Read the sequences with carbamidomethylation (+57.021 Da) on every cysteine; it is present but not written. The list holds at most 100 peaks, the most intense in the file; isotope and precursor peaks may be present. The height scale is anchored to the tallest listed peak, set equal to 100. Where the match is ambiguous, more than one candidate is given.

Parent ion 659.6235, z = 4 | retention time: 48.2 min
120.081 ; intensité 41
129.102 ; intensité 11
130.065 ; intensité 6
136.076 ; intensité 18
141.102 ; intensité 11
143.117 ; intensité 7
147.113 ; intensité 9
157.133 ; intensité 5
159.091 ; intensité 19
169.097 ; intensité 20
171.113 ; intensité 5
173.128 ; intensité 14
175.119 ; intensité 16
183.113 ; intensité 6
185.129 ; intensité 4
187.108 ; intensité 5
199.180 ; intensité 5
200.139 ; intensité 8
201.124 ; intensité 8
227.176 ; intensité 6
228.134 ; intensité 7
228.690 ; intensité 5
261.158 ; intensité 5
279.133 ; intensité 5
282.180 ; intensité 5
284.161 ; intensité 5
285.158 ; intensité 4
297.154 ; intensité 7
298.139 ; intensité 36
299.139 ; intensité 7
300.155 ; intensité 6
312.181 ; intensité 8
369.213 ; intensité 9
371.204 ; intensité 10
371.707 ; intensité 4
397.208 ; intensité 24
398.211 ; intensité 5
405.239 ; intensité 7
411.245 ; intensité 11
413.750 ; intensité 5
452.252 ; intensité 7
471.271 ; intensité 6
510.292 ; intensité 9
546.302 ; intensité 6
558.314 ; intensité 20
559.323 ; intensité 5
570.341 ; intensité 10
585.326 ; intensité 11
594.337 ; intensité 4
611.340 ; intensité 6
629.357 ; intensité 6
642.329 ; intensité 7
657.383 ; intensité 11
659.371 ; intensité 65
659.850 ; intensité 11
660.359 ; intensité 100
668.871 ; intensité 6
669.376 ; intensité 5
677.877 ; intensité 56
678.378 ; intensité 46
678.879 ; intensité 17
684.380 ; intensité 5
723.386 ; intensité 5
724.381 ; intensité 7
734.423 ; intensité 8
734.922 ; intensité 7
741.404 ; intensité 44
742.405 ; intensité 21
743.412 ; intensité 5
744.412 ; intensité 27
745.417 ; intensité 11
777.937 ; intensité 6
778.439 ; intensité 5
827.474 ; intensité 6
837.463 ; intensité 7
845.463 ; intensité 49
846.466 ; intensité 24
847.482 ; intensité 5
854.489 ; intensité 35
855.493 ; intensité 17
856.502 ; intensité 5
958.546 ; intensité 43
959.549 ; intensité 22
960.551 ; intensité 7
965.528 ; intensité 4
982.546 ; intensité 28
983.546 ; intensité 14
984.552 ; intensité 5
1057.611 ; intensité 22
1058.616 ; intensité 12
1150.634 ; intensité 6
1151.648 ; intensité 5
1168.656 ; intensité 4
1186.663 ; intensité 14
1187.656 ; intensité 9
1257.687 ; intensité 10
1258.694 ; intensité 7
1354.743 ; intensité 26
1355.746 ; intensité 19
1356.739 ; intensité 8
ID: KGVWVNGLQVSLPAEVLTSVFVHR (99%)
PTMs: none; Molecular formula: C122H195N33O32; Calculated monoisotopic mass: 2634.4646 Da; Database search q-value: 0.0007; Order taken from the database: K1-W4
Peak identities:
175.119	y(1)
312.181	y(2)
411.245	y(3)
558.314	y(4)
657.383	y(5)
744.412	y(6)
845.463	y(7)
958.546	y(8)
1057.611	y(9)
1186.663	y(10)
1257.687	y(11)
629.357	y(11)++
1354.743	y(12)
677.877	y(12)++
452.252	y(12)+++
734.423	y(13)++
777.937	y(14)++
827.474	y(15)++
471.271	b(4)
570.341	b(5)
684.380	b(6)
741.404	b(7)
371.204	b(7)++
854.489	b(8)
982.546	b(9)
1168.656	b(11)
585.326	y(10)-NH3++
668.871	y(12)-H2O++
169.097	b(2)-NH3
723.386	b(7)-H2O
724.381	b(7)-NH3
837.463	b(8)-NH3
965.528	b(9)-NH3
1150.634	b(11)-H2O
143.117	internal GL-CO
171.113	internal GL
173.128	internal SL-CO
183.113	internal SL-H2O
187.108	internal VS
200.139	internal QV-CO
201.124	internal SL
228.134	internal QV
282.180	internal LPA
298.139	internal PAE
300.155	internal AEV
369.213	internal SLPA
397.208	internal PAEV
510.292	internal PAEVL
611.340	internal PAEVLT
120.081	immonium F
159.091	immonium W
299.139	internal PAE isotope
371.707	b(7)++ isotope
398.211	internal PAEV isotope
669.376	y(12)-H2O++ isotope
678.378	y(12)++ isotope
678.879	y(12)++ 2nd isotope
734.922	y(13)++ isotope
742.405	b(7) isotope
743.412	b(7) 2nd isotope
745.417	y(6) isotope
778.439	y(14)++ isotope
846.466	y(7) isotope
855.493	b(8) isotope
856.502	b(8) 2nd isotope
959.549	y(8) isotope
960.551	y(8) 2nd isotope
983.546	b(9) isotope
984.552	b(9) 2nd isotope
1058.616	y(9) isotope
1151.648	b(11)-H2O isotope
1187.656	y(10) isotope
1258.694	y(11) isotope
1355.746	y(12) isotope
1356.739	y(12) 2nd isotope

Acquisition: The protease here was trypsin. Run on Q Exactive HF, fragmented with HCD.